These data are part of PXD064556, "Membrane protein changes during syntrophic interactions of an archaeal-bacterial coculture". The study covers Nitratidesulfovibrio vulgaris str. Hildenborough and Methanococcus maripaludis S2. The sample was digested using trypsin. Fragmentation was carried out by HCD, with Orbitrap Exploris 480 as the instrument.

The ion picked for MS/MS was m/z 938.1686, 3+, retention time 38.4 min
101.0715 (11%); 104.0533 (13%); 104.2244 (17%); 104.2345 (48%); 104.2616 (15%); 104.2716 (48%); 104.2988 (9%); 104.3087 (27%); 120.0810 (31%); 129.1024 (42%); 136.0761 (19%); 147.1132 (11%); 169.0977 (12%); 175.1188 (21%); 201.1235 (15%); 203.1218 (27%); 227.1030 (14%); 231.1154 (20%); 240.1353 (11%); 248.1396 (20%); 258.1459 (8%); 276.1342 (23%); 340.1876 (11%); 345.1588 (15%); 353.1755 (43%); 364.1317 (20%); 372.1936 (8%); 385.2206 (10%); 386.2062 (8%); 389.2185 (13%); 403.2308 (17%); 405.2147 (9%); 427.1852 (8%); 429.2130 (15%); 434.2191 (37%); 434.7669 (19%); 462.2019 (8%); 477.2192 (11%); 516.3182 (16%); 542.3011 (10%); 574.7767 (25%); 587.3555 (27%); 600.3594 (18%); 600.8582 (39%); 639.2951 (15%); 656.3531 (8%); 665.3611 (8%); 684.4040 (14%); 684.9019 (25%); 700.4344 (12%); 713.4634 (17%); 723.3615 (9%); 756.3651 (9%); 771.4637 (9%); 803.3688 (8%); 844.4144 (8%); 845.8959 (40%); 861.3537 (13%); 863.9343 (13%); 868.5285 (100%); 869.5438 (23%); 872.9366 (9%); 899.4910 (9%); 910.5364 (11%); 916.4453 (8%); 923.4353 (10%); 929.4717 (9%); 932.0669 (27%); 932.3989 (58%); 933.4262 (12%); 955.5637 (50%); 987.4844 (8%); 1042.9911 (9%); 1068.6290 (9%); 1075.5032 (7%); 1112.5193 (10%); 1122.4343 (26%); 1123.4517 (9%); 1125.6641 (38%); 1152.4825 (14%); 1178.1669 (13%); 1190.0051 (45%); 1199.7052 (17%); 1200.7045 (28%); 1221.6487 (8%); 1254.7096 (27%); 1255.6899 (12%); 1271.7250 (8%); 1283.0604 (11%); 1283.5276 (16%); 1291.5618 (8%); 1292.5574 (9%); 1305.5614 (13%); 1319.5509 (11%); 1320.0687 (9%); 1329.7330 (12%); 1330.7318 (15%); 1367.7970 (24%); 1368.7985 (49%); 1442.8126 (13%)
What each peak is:
147.1132 y(1) +K
403.2308 y(3) +QQ
516.3182 y(4) +I
587.3555 y(5) +A
700.4344 y(6) +I
771.4637 y(7) +A
868.5285 y(8) +P
434.7669 y(8)²⁺
955.5637 y(9) +S
1068.6290 y(10) +L
1125.6641 y(11) +G
1254.7096 y(12) +E
1367.7970 y(13) +I
684.4040 y(13)²⁺
276.1342 b(2) +QF
389.2185 b(3) +L
723.3615 b(13)²⁺
844.4144 b(15)²⁺ +IE
872.9366 b(16)²⁺ +G
929.4717 b(17)²⁺ +L
129.1024 y(1)-H2O
258.1459 y(2)-NH3
385.2206 y(3)-H2O
386.2062 y(3)-NH3
372.1936 b(3)-NH3
429.2130 b(4)-NH3
542.3011 b(5)-NH3
863.9343 b(16)-H2O²⁺
101.0715 a(1)
248.1396 a(2)
427.1852 internal-PDVD
104.0533 immonium M
120.0810 immonium F
Leading candidate: QFLGLMNKPDVDSIEGLSPAIAIQQK
Match probability: 0.99
PTMs: none
Calculated monoisotopic mass: 2811.4841 Da
Share of listed intensity explained: 34%
Bonds covered: 14 of 25
From protein: UvrABC system protein A (uvrA, Q6LZA0)
Position in protein: 63-88
Neutral mass: 2811.484 Da
Residues whose order the peaks leave open: Q1-F2, G4-S13